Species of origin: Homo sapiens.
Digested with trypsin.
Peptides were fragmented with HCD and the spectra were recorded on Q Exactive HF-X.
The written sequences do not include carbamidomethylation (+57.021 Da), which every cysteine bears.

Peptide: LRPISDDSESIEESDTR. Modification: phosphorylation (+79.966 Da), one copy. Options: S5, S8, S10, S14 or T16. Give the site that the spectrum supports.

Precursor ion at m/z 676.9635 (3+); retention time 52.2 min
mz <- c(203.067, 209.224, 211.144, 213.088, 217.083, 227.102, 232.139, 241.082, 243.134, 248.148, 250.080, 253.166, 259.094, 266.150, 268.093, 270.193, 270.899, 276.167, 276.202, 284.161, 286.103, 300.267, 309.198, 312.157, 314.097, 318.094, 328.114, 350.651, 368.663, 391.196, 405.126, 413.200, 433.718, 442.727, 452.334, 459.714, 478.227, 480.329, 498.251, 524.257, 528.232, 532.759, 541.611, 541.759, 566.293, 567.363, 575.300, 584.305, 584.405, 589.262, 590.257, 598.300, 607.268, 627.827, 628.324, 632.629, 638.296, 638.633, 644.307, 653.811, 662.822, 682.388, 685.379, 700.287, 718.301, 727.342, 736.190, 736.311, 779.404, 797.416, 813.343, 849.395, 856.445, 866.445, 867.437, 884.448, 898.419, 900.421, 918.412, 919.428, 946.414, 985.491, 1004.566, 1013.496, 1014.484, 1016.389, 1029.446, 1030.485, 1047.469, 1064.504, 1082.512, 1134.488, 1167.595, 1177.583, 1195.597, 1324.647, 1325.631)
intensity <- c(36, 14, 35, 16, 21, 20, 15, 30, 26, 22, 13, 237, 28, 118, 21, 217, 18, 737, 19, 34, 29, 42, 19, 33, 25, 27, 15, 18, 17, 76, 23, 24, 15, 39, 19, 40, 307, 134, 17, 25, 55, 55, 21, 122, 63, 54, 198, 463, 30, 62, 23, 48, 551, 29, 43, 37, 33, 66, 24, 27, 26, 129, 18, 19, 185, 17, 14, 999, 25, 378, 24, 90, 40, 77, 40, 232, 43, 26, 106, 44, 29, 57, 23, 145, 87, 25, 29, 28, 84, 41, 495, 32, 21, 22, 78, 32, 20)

It sits on S10: LRPISDDSES[Phospho]IEESDTR. S10 fits b(8)++ at 442.727, b(8) at 884.448 and b(9) at 1013.496; the alternative, S8, fails to. Localization to S10 is in line with y(4) at 478.227, y(5) at 607.268 and y(6) at 736.311; localization to S14 is not. The ions b(7) at 797.416, b(8) at 884.448 and b(9) at 1013.496 fit S10 and not S5.

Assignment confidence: 99%
Ion assignments: 203.067 SD internal, 211.144 PI internal, 217.083 SE internal, 241.082 EE-H2O internal, 243.134 IE internal, 253.166 b(2)-NH3, 259.094 EE internal, 270.193 b(2), 276.167 y(2), 318.094 SDD internal, 368.663 y(6)++, 391.196 y(3), 405.126 SDDS internal, 433.718 b(8)-H2O++, 442.727 b(8)++, 452.334 a(4), 459.714 y(8)-H3PO4++, 478.227 y(4), 480.329 b(4), 528.232 PISDD internal, 541.759 b(10)-H3PO4++, 567.363 b(5), 589.262 y(5)-H2O, 598.300 b(11)-H3PO4++, 607.268 y(5), 644.307 precursor-H3PO4+++, 662.822 b(12)-H3PO4++, 682.388 b(6), 718.301 y(6)-H2O, 727.342 b(13)-H3PO4++, 736.311 y(6), 779.404 b(7)-H2O, 797.416 b(7), 849.395 y(7), 866.445 b(8)-H2O, 884.448 b(8), 918.412 y(8)-H3PO4, 985.491 a(9), 1013.496 b(9), 1016.389 y(8), 1047.469 y(9)-H3PO4, 1082.512 b(10)-H3PO4, 1134.488 y(10)-H3PO4, 1195.597 b(11)-H3PO4, 1324.647 b(12)-H3PO4